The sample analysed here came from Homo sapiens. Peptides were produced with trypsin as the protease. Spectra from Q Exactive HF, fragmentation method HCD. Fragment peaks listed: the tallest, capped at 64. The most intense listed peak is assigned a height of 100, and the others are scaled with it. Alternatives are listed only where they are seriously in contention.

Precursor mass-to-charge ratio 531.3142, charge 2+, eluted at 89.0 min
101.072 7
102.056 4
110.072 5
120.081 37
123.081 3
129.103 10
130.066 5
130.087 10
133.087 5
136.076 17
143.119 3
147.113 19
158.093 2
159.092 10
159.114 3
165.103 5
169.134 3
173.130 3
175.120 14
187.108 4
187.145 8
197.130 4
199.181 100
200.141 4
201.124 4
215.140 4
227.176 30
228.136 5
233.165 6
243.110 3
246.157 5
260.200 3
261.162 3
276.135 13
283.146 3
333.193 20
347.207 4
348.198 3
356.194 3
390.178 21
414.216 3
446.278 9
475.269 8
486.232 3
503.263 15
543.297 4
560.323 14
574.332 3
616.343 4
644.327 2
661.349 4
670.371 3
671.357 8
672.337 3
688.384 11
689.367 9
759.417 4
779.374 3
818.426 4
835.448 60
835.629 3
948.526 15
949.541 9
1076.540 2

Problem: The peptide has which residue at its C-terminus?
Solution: Lysine, symbol K.

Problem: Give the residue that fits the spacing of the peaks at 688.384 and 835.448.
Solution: The match is phenylalanine (F): gap 147.064, residue mass 147.068.

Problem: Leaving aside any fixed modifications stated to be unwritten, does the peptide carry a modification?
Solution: Negative.

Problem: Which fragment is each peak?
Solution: 101.07 (imm(Q)); 120.08 (imm(F)); 129.10 (y1-H2O); 130.09 (y1-NH3); 147.11 (y1); 159.09 (imm(W)); 199.18 (a2); 200.14 (internal-NL-CO); 227.18 (b2); 228.14 (internal-NL); 233.17 (internal-LF-CO); 243.11 (internal-QN); 261.16 (internal-LF); 276.14 (internal-FQ); 333.19 (y2); 356.19 (internal-QNL); 390.18 (internal-FQN); 414.22 (internal-NLW); 446.28 (y3); 503.26 (internal-LFQN); 543.30 (y4-NH3); 560.32 (y4); 616.34 (b5); 671.36 (y5-NH3); 688.38 (y5); 818.43 (y6-NH3); 835.45 (y6); 948.53 (y7)

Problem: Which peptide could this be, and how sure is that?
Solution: {"LLFQNLWK": "99%"}